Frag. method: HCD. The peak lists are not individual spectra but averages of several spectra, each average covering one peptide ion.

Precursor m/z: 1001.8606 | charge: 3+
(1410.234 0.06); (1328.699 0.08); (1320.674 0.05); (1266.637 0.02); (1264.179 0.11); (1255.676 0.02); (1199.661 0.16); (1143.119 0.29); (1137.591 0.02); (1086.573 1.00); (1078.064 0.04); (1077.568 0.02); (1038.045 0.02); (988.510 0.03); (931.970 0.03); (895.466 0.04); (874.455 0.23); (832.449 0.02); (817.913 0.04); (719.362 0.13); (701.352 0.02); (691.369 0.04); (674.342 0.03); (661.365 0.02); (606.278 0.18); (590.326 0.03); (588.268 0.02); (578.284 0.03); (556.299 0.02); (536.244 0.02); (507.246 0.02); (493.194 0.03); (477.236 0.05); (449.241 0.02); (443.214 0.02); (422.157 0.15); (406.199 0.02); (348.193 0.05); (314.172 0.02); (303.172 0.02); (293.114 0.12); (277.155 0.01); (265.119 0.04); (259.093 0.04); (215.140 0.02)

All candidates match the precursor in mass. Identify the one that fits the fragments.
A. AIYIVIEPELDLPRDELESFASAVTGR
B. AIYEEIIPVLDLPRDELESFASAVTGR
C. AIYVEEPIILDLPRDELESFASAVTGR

(B)

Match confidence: confident, 99%
Fragment annotation: 259.093: internal EE; 265.119: internal YE-CO; 277.155: internal IY; 293.114: internal YE; 348.193: b3; 406.199: internal IYE; 422.157: internal YEE; 449.241: a4; 477.236: b4; 578.284: a5; 588.268: b5-H2O; 590.326: y6; 606.278: b5; 661.365: y7; 691.369: a6; 701.352: b6-H2O; 719.362: b6; 817.913: y15^2; 832.449: b7; 874.455: y16^2; 895.466: y9; 931.970: y17^2; 988.510: y18^2; 1038.045: y19^2; 1077.568: y20-H2O^2; 1078.064: y20-NH3^2; 1086.573: y20^2; 1137.591: y11; 1143.119: y21^2; 1199.661: y22^2; 1255.676: y23-NH3^2; 1264.179: y23^2; 1266.637: y12; 1328.699: y24^2; 1410.234: y25^2